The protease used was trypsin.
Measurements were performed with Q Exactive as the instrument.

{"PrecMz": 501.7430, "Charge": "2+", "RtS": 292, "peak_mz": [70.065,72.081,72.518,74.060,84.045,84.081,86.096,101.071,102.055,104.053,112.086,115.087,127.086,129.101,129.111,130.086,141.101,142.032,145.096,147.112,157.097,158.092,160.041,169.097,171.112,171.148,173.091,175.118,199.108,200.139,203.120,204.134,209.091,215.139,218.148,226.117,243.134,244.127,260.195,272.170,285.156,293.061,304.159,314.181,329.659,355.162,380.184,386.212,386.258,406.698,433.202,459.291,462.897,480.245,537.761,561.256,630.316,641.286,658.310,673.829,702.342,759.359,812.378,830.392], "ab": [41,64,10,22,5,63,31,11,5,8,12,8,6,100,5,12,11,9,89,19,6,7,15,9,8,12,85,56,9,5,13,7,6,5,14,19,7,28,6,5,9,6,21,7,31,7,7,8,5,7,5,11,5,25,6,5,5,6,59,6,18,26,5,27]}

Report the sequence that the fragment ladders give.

Precursor (2+) at m/z 501.7430: neutral mass 1001.471 Da.

For the y series, read from the C-terminus and start from water plus a proton (19.018):
y1 175.118: +156.100 = R
y2 304.159: +129.041 = E
y3 433.202: +129.043 = E
y4 561.256: +128.054 = Q
y5 658.310: +97.054 = P
y6 759.359: +101.049 = T
y7 830.392: +71.033 = A
Gap between the last y ion and the whole peptide (MH+): 172.09 = a gap consistent with A + T

Reading from the N-terminal end, the b series starts at a proton (1.007):
b2 173.091: +172.084 = a gap consistent with A + T
b3 244.127: +71.036 = A

What the steps support is {172.084}ATPQEER; they leave the rest open.

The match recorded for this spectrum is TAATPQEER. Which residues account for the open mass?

172.084: TA, 172.085 by calculation
Its calculated mass is 1001.478 Da, and the precursor gives 1001.471.

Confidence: 99%
Peak annotations:
175.118,y1 +R
304.159,y2 +E
433.202,y3 +E
561.256,y4 +Q
658.310,y5 +P
329.659,y5++
759.359,y6 +T
380.184,y6++
830.392,y7 +A
173.091,b2 +TA
244.127,b3 +A
158.092,y1-NH3
641.286,y5-NH3
812.378,y7-H2O
406.698,y7-H2O++
226.117,b3-H2O
74.060,a1
145.096,a2
171.112,int(TP-CO)
199.108,int(TP)
355.162,int(PQE)
70.065,imm. P
84.045,imm. E-H2O
101.071,imm. Q
102.055,imm. E
112.086,imm. R-NH3
129.111,imm. R